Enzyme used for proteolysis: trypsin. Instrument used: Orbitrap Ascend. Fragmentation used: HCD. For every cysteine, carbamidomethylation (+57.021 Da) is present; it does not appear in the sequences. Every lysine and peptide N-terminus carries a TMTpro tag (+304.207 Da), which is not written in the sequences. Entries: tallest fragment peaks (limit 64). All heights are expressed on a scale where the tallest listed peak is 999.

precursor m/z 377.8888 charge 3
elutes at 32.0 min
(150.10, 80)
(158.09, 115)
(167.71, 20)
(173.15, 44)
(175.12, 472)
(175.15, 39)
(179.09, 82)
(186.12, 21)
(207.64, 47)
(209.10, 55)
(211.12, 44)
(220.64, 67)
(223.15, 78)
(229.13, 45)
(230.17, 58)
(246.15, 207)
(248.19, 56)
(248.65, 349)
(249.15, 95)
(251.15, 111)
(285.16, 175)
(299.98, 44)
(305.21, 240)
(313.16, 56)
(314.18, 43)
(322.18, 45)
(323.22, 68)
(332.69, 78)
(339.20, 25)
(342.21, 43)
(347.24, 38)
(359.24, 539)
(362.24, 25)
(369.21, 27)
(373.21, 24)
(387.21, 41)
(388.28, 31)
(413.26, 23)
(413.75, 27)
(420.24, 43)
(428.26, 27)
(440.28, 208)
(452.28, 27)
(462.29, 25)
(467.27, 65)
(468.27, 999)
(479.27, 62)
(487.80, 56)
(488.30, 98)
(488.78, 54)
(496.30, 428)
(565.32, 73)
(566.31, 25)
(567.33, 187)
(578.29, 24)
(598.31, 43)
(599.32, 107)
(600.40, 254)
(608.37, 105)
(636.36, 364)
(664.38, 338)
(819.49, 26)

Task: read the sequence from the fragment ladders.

Given a precursor m/z of 377.8888 and a charge of 3+, the neutral mass equals 1130.645 Da.

Reading from the C-terminal end, the y series starts at water plus a proton (19.018):
y1 175.12: +156.10 = R
y2 246.15: +71.03 = A
y3 359.24: +113.09 = L/I
y4 496.30: +137.06 = H
y5 567.33: +71.03 = A
y6 664.38: +97.05 = P
Going from the last y ion to the whole peptide (MH+): 467.27 = Y with the terminal +304.21

b series (read from the N-terminus; start 1.007, a proton):
b1 468.27: +467.26 = Y with the terminal +304.21
b2 565.32: +97.05 = P
b3 636.36: +71.04 = A

Peptide match YPAHLAR; calc. mass 1130.652 Da. Caveat: nothing in these steps tells L from I.

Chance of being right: 0.99
Fragment annotation: y1 at 175.12 | y2 at 246.15 | y3 at 359.24 | y4 at 496.30 | y4++ at 248.65 | y5 at 567.33 | y6 at 664.38 | y6++ at 332.69 | b1 at 468.27 | b2 at 565.32 | b3 at 636.36 | b4++ at 387.21 | b6++ at 479.27 | y1-NH3 at 158.09 | y2-NH3 at 229.13 | y3-NH3 at 342.21 | a1 at 440.28 | a3 at 608.37 | internal AH at 209.10 | internal HL-CO at 223.15 | internal HL at 251.15 | tag ion at 305.21